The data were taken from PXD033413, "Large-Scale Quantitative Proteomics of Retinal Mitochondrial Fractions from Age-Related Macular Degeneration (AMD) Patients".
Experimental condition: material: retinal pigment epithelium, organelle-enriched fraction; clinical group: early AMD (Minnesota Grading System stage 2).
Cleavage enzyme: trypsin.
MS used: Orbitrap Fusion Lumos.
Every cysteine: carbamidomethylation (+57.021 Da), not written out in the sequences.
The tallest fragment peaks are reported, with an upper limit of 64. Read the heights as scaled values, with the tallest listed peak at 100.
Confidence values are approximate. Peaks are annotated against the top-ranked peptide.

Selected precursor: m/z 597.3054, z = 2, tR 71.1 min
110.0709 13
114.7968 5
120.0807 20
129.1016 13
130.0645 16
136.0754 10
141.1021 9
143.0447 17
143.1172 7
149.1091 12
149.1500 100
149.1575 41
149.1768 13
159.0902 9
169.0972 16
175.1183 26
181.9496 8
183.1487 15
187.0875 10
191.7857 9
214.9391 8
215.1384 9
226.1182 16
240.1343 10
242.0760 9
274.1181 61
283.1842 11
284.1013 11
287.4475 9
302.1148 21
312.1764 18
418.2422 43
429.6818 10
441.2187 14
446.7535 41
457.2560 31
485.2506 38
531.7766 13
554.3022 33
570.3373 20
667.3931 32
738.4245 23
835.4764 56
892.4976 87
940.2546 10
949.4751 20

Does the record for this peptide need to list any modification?
The answer is no.

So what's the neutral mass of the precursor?
The m/z less the proton mass (1.00728), all multiplied by 2, is 1192.596 Da.

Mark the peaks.
- 110.0709: H immonium
- 141.1021: int PA-CO
- 159.0902: W immonium
- 169.0972: int PA
- 175.1183: y1
- 226.1182: int GPA
- 274.1181: a2
- 284.1013: b2-H2O
- 302.1148: b2
- 312.1764: y2
- 418.2422: y7++
- 441.2187: y3
- 446.7535: y8++
- 554.3022: y4
- 667.3931: y5
- 738.4245: y6
- 835.4764: y7
- 892.4976: y8

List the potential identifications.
{"DWGPALLEHR": 0.99}

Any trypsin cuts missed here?
Count: 0.

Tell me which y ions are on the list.
y1, y2, y3, y4, y5, y6, y7 and y8.

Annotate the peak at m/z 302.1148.
The m/z 302.1148 peak is b2, meaning the first 2 residues (DW), charge 1+.

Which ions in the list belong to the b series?
b2.